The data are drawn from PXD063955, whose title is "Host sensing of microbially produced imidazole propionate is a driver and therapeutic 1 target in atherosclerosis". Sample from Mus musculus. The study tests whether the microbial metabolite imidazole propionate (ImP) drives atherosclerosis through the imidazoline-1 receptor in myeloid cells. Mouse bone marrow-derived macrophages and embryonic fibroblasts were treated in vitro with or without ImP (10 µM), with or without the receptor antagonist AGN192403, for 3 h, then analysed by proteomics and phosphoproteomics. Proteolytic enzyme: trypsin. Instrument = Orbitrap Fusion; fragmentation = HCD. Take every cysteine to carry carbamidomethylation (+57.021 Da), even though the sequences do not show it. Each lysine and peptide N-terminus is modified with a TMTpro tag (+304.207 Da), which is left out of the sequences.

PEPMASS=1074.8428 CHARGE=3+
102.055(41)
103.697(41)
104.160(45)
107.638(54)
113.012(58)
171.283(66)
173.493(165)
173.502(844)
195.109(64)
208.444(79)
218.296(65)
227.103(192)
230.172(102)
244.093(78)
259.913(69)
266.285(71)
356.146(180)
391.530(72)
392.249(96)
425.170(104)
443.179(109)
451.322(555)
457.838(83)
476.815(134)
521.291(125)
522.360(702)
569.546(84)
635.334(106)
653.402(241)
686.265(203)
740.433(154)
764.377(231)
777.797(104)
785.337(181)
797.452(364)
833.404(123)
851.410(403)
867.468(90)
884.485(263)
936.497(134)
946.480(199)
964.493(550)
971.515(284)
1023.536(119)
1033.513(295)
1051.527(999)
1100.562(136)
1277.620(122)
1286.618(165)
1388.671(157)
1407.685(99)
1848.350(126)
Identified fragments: imm(E) at 102.06, internal PE at 227.10, internal EN at 244.09, internal PEE at 356.15, b1 at 392.25, internal SPEE at 443.18, y1 at 451.32, b2 at 521.29, y2 at 522.36, b3 at 635.33, y3 at 653.40, internal PEESEN at 686.27, y4 at 740.43, b4 at 764.38, y5 at 797.45, b5-H2O at 833.40, b5 at 851.41, y6 at 884.49, a6 at 936.50, b6-H2O at 946.48, b6 at 964.49, y7 at 971.52, a7 at 1023.54, b7-H2O at 1033.51, b7 at 1051.53, y8 at 1100.56, b9 at 1277.62, y10 at 1286.62
Possible sequences:
* SENESLSPEESENVTGEESSGSMAK [99%]
PTMs: only the fixed ones
Formula: C118[13C]14H214N30[15N]4O56S
Intensity explained: 71%
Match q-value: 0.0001
Source protein: Actin-histidine N-methyltransferase (Setd3, Q91WC0)
Position in protein: 565-589
Protein's organism: Mus musculus
Precursor neutral mass: 3221.507 Da
Residues whose order the peaks leave open: P8-E9, E10-T15, G16-E17